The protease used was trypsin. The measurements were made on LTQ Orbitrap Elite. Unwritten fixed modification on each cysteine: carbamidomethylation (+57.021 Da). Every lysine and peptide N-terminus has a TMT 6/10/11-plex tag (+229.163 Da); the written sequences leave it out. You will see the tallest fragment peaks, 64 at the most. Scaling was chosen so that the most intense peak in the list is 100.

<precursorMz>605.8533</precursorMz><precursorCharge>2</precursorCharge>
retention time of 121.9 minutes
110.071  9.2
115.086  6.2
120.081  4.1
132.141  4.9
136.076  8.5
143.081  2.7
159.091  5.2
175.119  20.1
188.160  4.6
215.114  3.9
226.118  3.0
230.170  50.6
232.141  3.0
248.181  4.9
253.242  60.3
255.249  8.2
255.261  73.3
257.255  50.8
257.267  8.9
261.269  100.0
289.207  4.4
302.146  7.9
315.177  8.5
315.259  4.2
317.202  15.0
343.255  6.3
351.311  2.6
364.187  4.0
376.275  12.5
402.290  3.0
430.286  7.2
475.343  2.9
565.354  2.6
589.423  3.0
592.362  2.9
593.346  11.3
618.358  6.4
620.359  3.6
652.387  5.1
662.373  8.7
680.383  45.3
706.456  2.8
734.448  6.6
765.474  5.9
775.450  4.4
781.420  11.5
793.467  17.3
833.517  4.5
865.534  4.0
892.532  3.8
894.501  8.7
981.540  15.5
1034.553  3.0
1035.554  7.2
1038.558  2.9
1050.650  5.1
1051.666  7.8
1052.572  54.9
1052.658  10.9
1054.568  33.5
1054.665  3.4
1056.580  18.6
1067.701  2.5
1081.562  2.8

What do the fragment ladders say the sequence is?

The 2+ precursor at m/z 605.8533 corresponds to a neutral mass of 1209.692 Da.

y series, C-terminal residue first, counted from water plus a proton (19.018):
y1 175.119: +156.101 = R
y2 232.141: +57.022 = G
y? 618.358: +386.217 = an open gap
y? 781.420: +163.062 = Y
y? 894.501: +113.081 = L/I
Gap between the last y ion and the whole peptide (MH+): 316.20 = S with the terminal +229.16

b series from the N-terminal end, starting value H+ (1.007):
b1 317.202: +316.195 = S with the terminal +229.16
b2 430.286: +113.084 = L/I
b3 593.346: +163.060 = Y
b4 680.383: +87.037 = S
b5 793.467: +113.084 = L/I
b6 892.532: +99.065 = V
From: last b ion; to: whole peptide (MH+ - H2O); difference: 300.16 = an open gap

b 892.532 plus y 232.141 differs from the neutral mass plus two protons by 87.03 = S

The matched sequence, SLYSIVSGR, has a theoretical mass of 1209.692 Da. The masses do not tell L from I, so that choice is not read from the ladders.

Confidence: very strong, 99%
Marked peaks:
m/z 136.076: Imm-Y
m/z 175.119: y(1)
m/z 215.114: y(2)-17
m/z 230.170: cleaved tag
m/z 232.141: y(2)
m/z 289.207: a(1)
m/z 302.146: y(3)-17
m/z 317.202: b(1)
m/z 364.187: LYS internal
m/z 402.290: a(2)
m/z 430.286: b(2)
m/z 565.354: a(3)
m/z 593.346: b(3)
m/z 618.358: y(6)
m/z 652.387: a(4)
m/z 662.373: b(4)-18
m/z 680.383: b(4)
m/z 765.474: a(5)
m/z 775.450: b(5)-18
m/z 781.420: y(7)
m/z 793.467: b(5)
m/z 892.532: b(6)
m/z 894.501: y(8)